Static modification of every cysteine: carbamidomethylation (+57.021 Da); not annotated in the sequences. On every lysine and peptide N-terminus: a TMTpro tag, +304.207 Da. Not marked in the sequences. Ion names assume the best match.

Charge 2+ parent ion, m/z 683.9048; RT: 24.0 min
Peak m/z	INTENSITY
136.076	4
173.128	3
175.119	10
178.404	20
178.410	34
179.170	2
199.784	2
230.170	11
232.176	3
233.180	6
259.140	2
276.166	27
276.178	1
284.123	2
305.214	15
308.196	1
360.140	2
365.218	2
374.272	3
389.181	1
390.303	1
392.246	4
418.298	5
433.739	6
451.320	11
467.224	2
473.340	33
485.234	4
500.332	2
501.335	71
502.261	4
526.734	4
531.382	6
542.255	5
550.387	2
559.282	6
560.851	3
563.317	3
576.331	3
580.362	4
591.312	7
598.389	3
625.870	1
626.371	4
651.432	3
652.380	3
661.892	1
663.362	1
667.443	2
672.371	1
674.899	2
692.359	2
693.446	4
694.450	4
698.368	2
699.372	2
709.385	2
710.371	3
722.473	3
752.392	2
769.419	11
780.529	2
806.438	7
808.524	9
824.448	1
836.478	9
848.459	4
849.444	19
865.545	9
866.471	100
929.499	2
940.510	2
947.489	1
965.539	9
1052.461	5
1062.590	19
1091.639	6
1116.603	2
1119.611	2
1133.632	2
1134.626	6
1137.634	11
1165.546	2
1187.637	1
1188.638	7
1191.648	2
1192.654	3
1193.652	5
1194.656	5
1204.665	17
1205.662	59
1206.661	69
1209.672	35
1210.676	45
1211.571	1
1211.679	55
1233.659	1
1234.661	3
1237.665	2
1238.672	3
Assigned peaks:
ion	m/z
y1+ +R	175.119
y2+ +T	276.166
y4+ +PE	502.261
y5+ +G	559.282
y6+ +L	672.371
y7+ +P	769.419
y8+ +P	866.471
y8++	433.739
y9+ +V	965.539
b2+ +PV	501.335
b3+ +P	598.389
b5+ +PL	808.524
b6+ +G	865.545
b8+ +PE	1091.639
y2-NH3+	259.140
y4-NH3+	485.234
y5-NH3+	542.255
y7-NH3+	752.392
y8-H2O+	848.459
y8-NH3+	849.444
a1+	374.272
a2+	473.340
a5+	780.529
parent-H2O++	674.899
GPE internal	284.123
PPL internal	308.196
PPLG internal	365.218
PPLGPE internal	591.312
cleaved tag	305.214
Peptide candidates: {"PVPPLGPETR": "99%"}
Calculated mass: 1365.7941 Da | Mass error: +0.7 ppm | Bond coverage: 8 of 9 | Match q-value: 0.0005 | From protein: Ral GTPase-activating protein subunit beta (RALGAPB, Q86X10) | Residues: 1333-1342 | Taxon: Homo sapiens | Precursor neutral mass: 1365.795 Da

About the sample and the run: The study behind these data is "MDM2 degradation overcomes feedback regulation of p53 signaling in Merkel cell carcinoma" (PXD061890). Taxon: Homo sapiens. The proteins had been digested by trypsin. The instrument in this experiment was Orbitrap Fusion Lumos; ions were fragmented by HCD.